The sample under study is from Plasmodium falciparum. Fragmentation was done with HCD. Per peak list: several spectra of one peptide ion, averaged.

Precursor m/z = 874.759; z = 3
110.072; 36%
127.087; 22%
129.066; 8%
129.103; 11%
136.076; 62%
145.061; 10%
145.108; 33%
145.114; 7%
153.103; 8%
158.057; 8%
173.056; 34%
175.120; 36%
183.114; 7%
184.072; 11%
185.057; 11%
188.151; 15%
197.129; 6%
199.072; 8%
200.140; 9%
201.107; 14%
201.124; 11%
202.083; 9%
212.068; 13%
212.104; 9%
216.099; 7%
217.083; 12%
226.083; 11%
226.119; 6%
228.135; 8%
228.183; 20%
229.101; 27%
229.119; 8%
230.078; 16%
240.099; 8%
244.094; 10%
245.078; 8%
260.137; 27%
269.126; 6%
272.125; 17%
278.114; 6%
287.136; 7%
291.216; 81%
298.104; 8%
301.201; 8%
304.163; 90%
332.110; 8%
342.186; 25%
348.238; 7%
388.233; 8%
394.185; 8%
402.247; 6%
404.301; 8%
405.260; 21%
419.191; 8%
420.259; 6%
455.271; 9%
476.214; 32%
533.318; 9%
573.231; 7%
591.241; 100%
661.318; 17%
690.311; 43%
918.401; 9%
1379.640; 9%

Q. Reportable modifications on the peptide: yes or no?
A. Affirmative: an iTRAQ 4-plex tag on the N-terminus, an iTRAQ 4-plex tag on K13 and carbamidomethylation on C14.

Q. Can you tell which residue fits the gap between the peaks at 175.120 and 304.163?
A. The residue mass of glutamate (E) is 129.043, which matches the gap of 129.043.

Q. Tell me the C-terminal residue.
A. That is arginine (R).

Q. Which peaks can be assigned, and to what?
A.
y1	175.120
y2	304.163
y3	419.191
y5	661.318
y10	1379.640
b1	260.137
b3	476.214
b4	591.241
b5	690.311
b7	918.401
y2-NH3	287.136
b4-H2O	573.231
internal TDD	332.110
internal PMI	342.186
internal PMIL	455.271
intact tag	145.108

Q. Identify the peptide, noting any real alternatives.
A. {"[iTRAQ4plex]-DTDDVPMILVGNK[iTRAQ4plex]C[Carbamidomethyl]DLEDER": "99%"}